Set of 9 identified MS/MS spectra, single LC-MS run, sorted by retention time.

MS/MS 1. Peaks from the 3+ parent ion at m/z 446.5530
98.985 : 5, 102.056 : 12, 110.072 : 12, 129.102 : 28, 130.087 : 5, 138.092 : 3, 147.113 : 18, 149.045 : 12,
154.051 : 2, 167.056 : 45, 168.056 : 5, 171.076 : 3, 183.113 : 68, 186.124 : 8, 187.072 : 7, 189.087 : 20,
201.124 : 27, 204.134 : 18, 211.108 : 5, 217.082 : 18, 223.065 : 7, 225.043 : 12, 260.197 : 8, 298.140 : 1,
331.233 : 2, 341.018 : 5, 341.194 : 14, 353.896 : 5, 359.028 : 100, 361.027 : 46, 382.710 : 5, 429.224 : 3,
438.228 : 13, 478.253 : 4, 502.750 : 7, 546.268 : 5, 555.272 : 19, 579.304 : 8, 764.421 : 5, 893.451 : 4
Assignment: EVSEEGKTHHGK 99%
Formula: C55H88N18O21; Monoisotopic mass: 1336.6371 Da; Bonds covered: 8 of 11; Source protein: Aquaporin PIP2-7 (PIP2-7, P93004); Location: 4-15
Peak assignments:
98.985 : 5 "?", 102.056 : 12 "a1", 110.072 : 12 "imm(H)", 129.102 : 28 "y1-H2O", 130.087 : 5 "y1-NH3", 138.092 : 3 "?", 147.113 : 18 "y1", 149.045 : 12 "?",
154.051 : 2 "?", 167.056 : 45 "?", 168.056 : 5 "?", 171.076 : 3 "?", 183.113 : 68 "?", 186.124 : 8 "y2-H2O", 187.072 : 7 "?", 189.087 : 20 "?",
201.124 : 27 "a2", 204.134 : 18 "y2", 211.108 : 5 "b2-H2O", 217.082 : 18 "?", 223.065 : 7 "?", 225.043 : 12 "?", 260.197 : 8 "?", 298.140 : 1 "b3-H2O",
331.233 : 2 "?", 341.018 : 5 "?", 341.194 : 14 "y3", 353.896 : 5 "?", 359.028 : 100 "?", 361.027 : 46 "?", 382.710 : 5 "y7 2+", 429.224 : 3 "?",
438.228 : 13 "y8-H2O 2+", 478.253 : 4 "y4", 502.750 : 7 "y9-H2O 2+", 546.268 : 5 "y10-H2O 2+", 555.272 : 19 "y10 2+", 579.304 : 8 "y5", 764.421 : 5 "y7", 893.451 : 4 "y8"

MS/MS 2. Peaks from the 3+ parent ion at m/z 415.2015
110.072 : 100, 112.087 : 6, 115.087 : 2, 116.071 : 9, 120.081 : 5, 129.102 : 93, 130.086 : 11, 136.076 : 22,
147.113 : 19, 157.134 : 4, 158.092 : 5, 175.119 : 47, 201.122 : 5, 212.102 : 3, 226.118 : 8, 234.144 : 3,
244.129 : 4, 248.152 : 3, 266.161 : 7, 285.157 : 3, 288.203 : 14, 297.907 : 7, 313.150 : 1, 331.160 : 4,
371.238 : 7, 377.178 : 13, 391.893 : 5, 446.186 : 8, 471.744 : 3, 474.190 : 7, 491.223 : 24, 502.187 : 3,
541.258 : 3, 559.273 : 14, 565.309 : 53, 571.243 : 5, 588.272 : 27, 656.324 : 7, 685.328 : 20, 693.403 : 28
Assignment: LDKSDPPNSDR 99%
Formula: C50H82N16O21; Monoisotopic mass: 1242.5840 Da; Bonds covered: 5 of 10
Peak assignments:
110.072 : 100 "?", 112.087 : 6 "imm(R-NH3)", 115.087 : 2 "?", 116.071 : 9 "?", 120.081 : 5 "?", 129.102 : 93 "?", 130.086 : 11 "?", 136.076 : 22 "?",
147.113 : 19 "?", 157.134 : 4 "?", 158.092 : 5 "y1-NH3", 175.119 : 47 "y1", 201.122 : 5 "a2", 212.102 : 3 "?", 226.118 : 8 "?", 234.144 : 3 "?",
244.129 : 4 "?", 248.152 : 3 "?", 266.161 : 7 "?", 285.157 : 3 "?", 288.203 : 14 "?", 297.907 : 7 "?", 313.150 : 1 "int DKS-H2O", 331.160 : 4 "int DKS",
371.238 : 7 "?", 377.178 : 13 "y3", 391.893 : 5 "?", 446.186 : 8 "int DKSD", 471.744 : 3 "?", 474.190 : 7 "y4-NH3", 491.223 : 24 "y4", 502.187 : 3 "?",
541.258 : 3 "b5-H2O", 559.273 : 14 "b5", 565.309 : 53 "?", 571.243 : 5 "y5-NH3", 588.272 : 27 "y5", 656.324 : 7 "b6", 685.328 : 20 "y6", 693.403 : 28 "?"

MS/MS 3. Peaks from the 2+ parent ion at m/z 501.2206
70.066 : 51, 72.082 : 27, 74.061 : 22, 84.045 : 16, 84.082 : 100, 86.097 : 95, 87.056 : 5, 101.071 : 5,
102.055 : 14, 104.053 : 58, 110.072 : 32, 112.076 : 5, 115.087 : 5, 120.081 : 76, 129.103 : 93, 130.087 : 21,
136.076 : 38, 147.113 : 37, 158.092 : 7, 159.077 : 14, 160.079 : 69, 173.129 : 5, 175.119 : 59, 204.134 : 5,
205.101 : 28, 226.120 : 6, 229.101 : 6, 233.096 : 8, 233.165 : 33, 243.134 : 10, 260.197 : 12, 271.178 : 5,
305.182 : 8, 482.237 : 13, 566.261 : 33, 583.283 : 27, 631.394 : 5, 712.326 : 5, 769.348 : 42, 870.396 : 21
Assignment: MTGETGSYR 99%
Formula: C40H64N12O16S; Monoisotopic mass: 1000.4284 Da; Bonds covered: 6 of 8; Source protein: Serine/threonine-protein kinase VIK (VIK, Q9XI87); Location: 323-331
Peak assignments:
70.066 : 51 "?", 72.082 : 27 "?", 74.061 : 22 "imm(T)", 84.045 : 16 "imm(E-H2O)", 84.082 : 100 "?", 86.097 : 95 "?", 87.056 : 5 "?", 101.071 : 5 "?",
102.055 : 14 "imm(E)", 104.053 : 58 "imm(M)", 110.072 : 32 "?", 112.076 : 5 "?", 115.087 : 5 "?", 120.081 : 76 "?", 129.103 : 93 "?", 130.087 : 21 "?",
136.076 : 38 "imm(Y)", 147.113 : 37 "?", 158.092 : 7 "y1-NH3", 159.077 : 14 "?", 160.079 : 69 "?", 173.129 : 5 "?", 175.119 : 59 "y1", 204.134 : 5 "?",
205.101 : 28 "a2", 226.120 : 6 "?", 229.101 : 6 "?", 233.096 : 8 "b2", 233.165 : 33 "?", 243.134 : 10 "?", 260.197 : 12 "?", 271.178 : 5 "?",
305.182 : 8 "?", 482.237 : 13 "y4", 566.261 : 33 "y5-NH3", 583.283 : 27 "y5", 631.394 : 5 "?", 712.326 : 5 "y6", 769.348 : 42 "y7", 870.396 : 21 "y8"

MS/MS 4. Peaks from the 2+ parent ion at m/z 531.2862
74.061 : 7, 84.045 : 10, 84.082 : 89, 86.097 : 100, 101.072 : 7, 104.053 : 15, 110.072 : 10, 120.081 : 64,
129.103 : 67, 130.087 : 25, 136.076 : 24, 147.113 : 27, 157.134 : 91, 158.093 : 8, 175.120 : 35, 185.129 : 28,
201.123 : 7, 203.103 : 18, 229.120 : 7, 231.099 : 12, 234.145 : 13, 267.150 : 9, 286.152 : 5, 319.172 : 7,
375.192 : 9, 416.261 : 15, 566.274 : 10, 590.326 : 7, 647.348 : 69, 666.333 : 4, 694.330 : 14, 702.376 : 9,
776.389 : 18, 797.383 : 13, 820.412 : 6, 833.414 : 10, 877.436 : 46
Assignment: AITEGGTIGSR 90%
Formula: C43H76N14O17; Monoisotopic mass: 1060.5513 Da; Bonds covered: 6 of 10
Peak assignments:
74.061 : 7 "imm(T)", 84.045 : 10 "imm(E-H2O)", 84.082 : 89 "?", 86.097 : 100 "imm(L/I)", 101.072 : 7 "?", 104.053 : 15 "?", 110.072 : 10 "?", 120.081 : 64 "?",
129.103 : 67 "?", 130.087 : 25 "?", 136.076 : 24 "?", 147.113 : 27 "?", 157.134 : 91 "a2", 158.093 : 8 "y1-NH3", 175.120 : 35 "y1", 185.129 : 28 "b2",
201.123 : 7 "?", 203.103 : 18 "int TE-CO", 229.120 : 7 "?", 231.099 : 12 "int TE", 234.145 : 13 "?", 267.150 : 9 "?", 286.152 : 5 "?", 319.172 : 7 "y3",
375.192 : 9 "?", 416.261 : 15 "?", 566.274 : 10 "?", 590.326 : 7 "y6", 647.348 : 69 "y7", 666.333 : 4 "?", 694.330 : 14 "?", 702.376 : 9 "?",
776.389 : 18 "y8", 797.383 : 13 "?", 820.412 : 6 "?", 833.414 : 10 "?", 877.436 : 46 "y9"

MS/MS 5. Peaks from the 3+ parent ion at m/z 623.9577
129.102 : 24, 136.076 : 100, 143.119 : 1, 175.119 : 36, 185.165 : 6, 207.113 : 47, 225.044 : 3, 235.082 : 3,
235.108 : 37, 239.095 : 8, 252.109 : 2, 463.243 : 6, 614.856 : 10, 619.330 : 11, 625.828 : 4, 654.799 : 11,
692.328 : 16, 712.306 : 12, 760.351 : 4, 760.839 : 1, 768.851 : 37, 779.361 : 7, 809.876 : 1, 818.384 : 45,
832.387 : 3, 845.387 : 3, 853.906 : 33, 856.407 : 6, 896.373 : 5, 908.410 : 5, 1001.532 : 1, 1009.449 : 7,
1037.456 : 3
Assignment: YAVIDRDEEC[+57.0215]GVC[+57.0215]KR 99%
Formula: C76H124N24O27S2; Monoisotopic mass: 1868.8509 Da; Bonds covered: 11 of 14
Peak assignments:
129.102 : 24 "?", 136.076 : 100 "imm(Y)", 143.119 : 1 "?", 175.119 : 36 "y1", 185.165 : 6 "?", 207.113 : 47 "a2", 225.044 : 3 "?", 235.082 : 3 "?",
235.108 : 37 "b2", 239.095 : 8 "?", 252.109 : 2 "?", 463.243 : 6 "y3", 614.856 : 10 "?", 619.330 : 11 "y5", 625.828 : 4 "?", 654.799 : 11 "y10 2+",
692.328 : 16 "?", 712.306 : 12 "y11 2+", 760.351 : 4 "?", 760.839 : 1 "?", 768.851 : 37 "y12 2+", 779.361 : 7 "y6", 809.876 : 1 "y13-NH3 2+", 818.384 : 45 "y13 2+",
832.387 : 3 "?", 845.387 : 3 "y14-NH3 2+", 853.906 : 33 "y14 2+", 856.407 : 6 "?", 896.373 : 5 "?", 908.410 : 5 "y7", 1001.532 : 1 "?", 1009.449 : 7 "?",
1037.456 : 3 "y8"

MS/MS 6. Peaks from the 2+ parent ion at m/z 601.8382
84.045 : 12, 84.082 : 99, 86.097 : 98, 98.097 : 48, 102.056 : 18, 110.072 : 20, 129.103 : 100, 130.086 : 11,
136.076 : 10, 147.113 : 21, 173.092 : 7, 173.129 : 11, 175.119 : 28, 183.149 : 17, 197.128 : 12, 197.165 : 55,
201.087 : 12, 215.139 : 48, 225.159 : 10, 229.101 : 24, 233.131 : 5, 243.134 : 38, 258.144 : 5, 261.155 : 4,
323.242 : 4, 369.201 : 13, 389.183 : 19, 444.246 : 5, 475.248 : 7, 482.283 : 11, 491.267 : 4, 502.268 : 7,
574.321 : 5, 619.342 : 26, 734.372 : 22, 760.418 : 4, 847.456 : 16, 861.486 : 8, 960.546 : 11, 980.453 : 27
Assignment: ELLIDHIGHR 99%
Formula: C53H87N17O15; Monoisotopic mass: 1201.6568 Da; Bonds covered: 7 of 9
Peak assignments:
84.045 : 12 "imm(E-H2O)", 84.082 : 99 "?", 86.097 : 98 "imm(L/I)", 98.097 : 48 "?", 102.056 : 18 "a1", 110.072 : 20 "imm(H)", 129.103 : 100 "?", 130.086 : 11 "?",
136.076 : 10 "?", 147.113 : 21 "?", 173.092 : 7 "?", 173.129 : 11 "?", 175.119 : 28 "y1", 183.149 : 17 "?", 197.128 : 12 "?", 197.165 : 55 "?",
201.087 : 12 "?", 215.139 : 48 "a2", 225.159 : 10 "?", 229.101 : 24 "?", 233.131 : 5 "?", 243.134 : 38 "b2", 258.144 : 5 "?", 261.155 : 4 "?",
323.242 : 4 "?", 369.201 : 13 "y3", 389.183 : 19 "?", 444.246 : 5 "?", 475.248 : 7 "?", 482.283 : 11 "y4", 491.267 : 4 "?", 502.268 : 7 "?",
574.321 : 5 "?", 619.342 : 26 "y5", 734.372 : 22 "y6", 760.418 : 4 "?", 847.456 : 16 "y7", 861.486 : 8 "?", 960.546 : 11 "y8", 980.453 : 27 "?"

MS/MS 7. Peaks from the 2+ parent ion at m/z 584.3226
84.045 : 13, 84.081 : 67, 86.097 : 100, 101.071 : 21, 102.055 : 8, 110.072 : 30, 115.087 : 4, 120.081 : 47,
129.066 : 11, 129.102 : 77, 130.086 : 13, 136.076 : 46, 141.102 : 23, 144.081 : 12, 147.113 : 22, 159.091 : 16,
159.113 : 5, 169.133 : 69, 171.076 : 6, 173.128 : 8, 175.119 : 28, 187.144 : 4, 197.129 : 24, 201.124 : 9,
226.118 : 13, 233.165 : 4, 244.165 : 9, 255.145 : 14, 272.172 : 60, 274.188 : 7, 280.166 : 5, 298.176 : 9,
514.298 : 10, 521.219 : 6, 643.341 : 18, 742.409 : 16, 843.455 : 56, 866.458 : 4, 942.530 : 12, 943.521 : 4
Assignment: GAPVTVELEPR 99%
Formula: C51H86N14O17; Monoisotopic mass: 1166.6295 Da; Bonds covered: 8 of 10
Peak assignments:
84.045 : 13 "imm(E-H2O)", 84.081 : 67 "?", 86.097 : 100 "imm(L/I)", 101.071 : 21 "a2", 102.055 : 8 "imm(E)", 110.072 : 30 "?", 115.087 : 4 "?", 120.081 : 47 "?",
129.066 : 11 "b2", 129.102 : 77 "?", 130.086 : 13 "?", 136.076 : 46 "?", 141.102 : 23 "?", 144.081 : 12 "?", 147.113 : 22 "?", 159.091 : 16 "?",
159.113 : 5 "?", 169.133 : 69 "?", 171.076 : 6 "?", 173.128 : 8 "?", 175.119 : 28 "y1", 187.144 : 4 "?", 197.129 : 24 "?", 201.124 : 9 "?",
226.118 : 13 "b3", 233.165 : 4 "?", 244.165 : 9 "?", 255.145 : 14 "y2-NH3", 272.172 : 60 "y2", 274.188 : 7 "?", 280.166 : 5 "int PVT-H2O", 298.176 : 9 "int PVT",
514.298 : 10 "y4", 521.219 : 6 "?", 643.341 : 18 "y5", 742.409 : 16 "y6", 843.455 : 56 "y7", 866.458 : 4 "?", 942.530 : 12 "y8", 943.521 : 4 "?"

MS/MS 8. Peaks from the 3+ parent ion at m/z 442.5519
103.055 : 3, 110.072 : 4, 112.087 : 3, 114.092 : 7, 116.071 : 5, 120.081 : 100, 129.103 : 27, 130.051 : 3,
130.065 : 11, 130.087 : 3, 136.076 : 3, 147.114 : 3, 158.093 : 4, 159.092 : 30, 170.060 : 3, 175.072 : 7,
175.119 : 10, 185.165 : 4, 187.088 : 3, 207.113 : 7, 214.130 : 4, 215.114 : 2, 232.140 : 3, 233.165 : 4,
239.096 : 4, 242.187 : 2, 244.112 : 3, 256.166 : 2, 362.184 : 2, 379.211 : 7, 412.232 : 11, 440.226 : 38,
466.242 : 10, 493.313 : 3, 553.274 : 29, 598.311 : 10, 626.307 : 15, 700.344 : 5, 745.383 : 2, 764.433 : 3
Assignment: RGPEWFSSFGR 99%
Formula: C61H84N18O16; Monoisotopic mass: 1324.6313 Da; Bonds covered: 8 of 10; Source protein: NADH dehydrogenase [ubiquinone] flavoprotein 1, mitochondrial (At5g08530, Q9FNN5); Location: 280-290
Peak assignments:
103.055 : 3 "?", 110.072 : 4 "?", 112.087 : 3 "imm(R-NH3)", 114.092 : 7 "?", 116.071 : 5 "?", 120.081 : 100 "imm(F)", 129.103 : 27 "?", 130.051 : 3 "?",
130.065 : 11 "?", 130.087 : 3 "?", 136.076 : 3 "?", 147.114 : 3 "?", 158.093 : 4 "y1-NH3", 159.092 : 30 "imm(W)", 170.060 : 3 "?", 175.072 : 7 "int SS",
175.119 : 10 "y1", 185.165 : 4 "?", 187.088 : 3 "?", 207.113 : 7 "?", 214.130 : 4 "b2", 215.114 : 2 "y2-NH3", 232.140 : 3 "y2", 233.165 : 4 "?",
239.096 : 4 "?", 242.187 : 2 "?", 244.112 : 3 "?", 256.166 : 2 "?", 362.184 : 2 "y3-NH3", 379.211 : 7 "y3", 412.232 : 11 "a4", 440.226 : 38 "b4",
466.242 : 10 "y4", 493.313 : 3 "?", 553.274 : 29 "y5", 598.311 : 10 "a5", 626.307 : 15 "b5", 700.344 : 5 "y6", 745.383 : 2 "?", 764.433 : 3 "?"

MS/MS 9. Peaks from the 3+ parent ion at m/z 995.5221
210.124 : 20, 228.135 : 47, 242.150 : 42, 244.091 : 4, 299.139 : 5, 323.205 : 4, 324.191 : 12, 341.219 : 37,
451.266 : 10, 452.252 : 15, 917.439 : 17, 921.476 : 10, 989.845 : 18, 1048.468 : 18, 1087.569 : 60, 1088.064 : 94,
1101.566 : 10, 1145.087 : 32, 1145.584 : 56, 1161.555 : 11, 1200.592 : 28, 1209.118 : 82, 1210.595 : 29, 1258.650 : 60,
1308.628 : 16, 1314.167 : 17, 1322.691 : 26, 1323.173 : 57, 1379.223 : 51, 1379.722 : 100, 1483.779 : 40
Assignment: QVLQVQDSVFSNRPATIAISYLTYDR 90%
Formula: C133H210N36O42; Monoisotopic mass: 2983.5403 Da; Bonds covered: 9 of 25
Peak assignments:
210.124 : 20 "b2-H2O", 228.135 : 47 "b2", 242.150 : 42 "int LQ", 244.091 : 4 "?", 299.139 : 5 "?", 323.205 : 4 "b3-H2O", 324.191 : 12 "b3-NH3", 341.219 : 37 "b3",
451.266 : 10 "b4-H2O", 452.252 : 15 "b4-NH3", 917.439 : 17 "y7", 921.476 : 10 "?", 989.845 : 18 "parent-NH3 3+", 1048.468 : 18 "?", 1087.569 : 60 "y19 2+", 1088.064 : 94 "y19 2+ isotope",
1101.566 : 10 "y9", 1145.087 : 32 "y20 2+", 1145.584 : 56 "y20 2+ isotope", 1161.555 : 11 "?", 1200.592 : 28 "y21-NH3 2+", 1209.118 : 82 "y21 2+", 1210.595 : 29 "?", 1258.650 : 60 "y22 2+",
1308.628 : 16 "?", 1314.167 : 17 "y23-NH3 2+", 1322.691 : 26 "y23 2+", 1323.173 : 57 "?", 1379.223 : 51 "y24 2+", 1379.722 : 100 "y24 2+ isotope", 1483.779 : 40 "y13"

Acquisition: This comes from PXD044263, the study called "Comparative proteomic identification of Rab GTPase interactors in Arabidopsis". Origin (species): Arabidopsis thaliana. The study sought candidate interactors of post-Golgi Rab GTPases in Arabidopsis roots. GFP-tagged RAB-A5c, RAB-A2a and RAB-G3f were pulled down with anti-GFP beads from crosslinked microsomes, with untagged wild-type Col-0 plants as control, about three replicates per line. Interactor lists were ranked by comparing the proteomes. The protease used was trypsin. Instrument | Q Exactive.